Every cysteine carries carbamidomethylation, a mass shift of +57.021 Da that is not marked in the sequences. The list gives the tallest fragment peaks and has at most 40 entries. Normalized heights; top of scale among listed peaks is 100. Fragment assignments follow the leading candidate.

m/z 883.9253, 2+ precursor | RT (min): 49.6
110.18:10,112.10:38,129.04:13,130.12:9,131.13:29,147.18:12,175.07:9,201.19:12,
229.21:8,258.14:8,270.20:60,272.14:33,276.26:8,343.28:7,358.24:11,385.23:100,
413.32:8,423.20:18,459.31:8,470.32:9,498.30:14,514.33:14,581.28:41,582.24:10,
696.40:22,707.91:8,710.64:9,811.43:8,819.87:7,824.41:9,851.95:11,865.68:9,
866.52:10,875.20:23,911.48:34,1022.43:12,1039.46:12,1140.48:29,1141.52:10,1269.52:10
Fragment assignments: 147.18 -> y(1), 276.26 -> y(2), 423.20 -> y(3), 581.28 -> y(5), 696.40 -> y(6), 824.41 -> y(7), 911.48 -> y(8), 1039.46 -> y(9), 1140.48 -> y(10), 1269.52 -> y(11), 270.20 -> b(2), 385.23 -> b(3), 498.30 -> b(4), 129.04 -> y(1)-H2O, 258.14 -> y(2)-H2O, 1022.43 -> y(9)-NH3, 470.32 -> a(4), 875.20 -> precursor-H2O²⁺, 582.24 -> y(5) iso1, 1141.52 -> y(10) iso1
Possible peptides:
  LK(fo)DLETQSQDGTFEK (0.70)
  (fo)-LKDLETQSQDGTFEK (0.20)
Positional isomers that this scan does not fully resolve.
Measured neutral mass: 1765.836 Da

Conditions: Derived from Salmonella phage SPN3US. Recorded for this sample: material: cells; medium: M9CA medium with glucose. Enzyme: trypsin. Instrument = Orbitrap Fusion Lumos. Expect fragment mass errors of up to 0.5 m/z.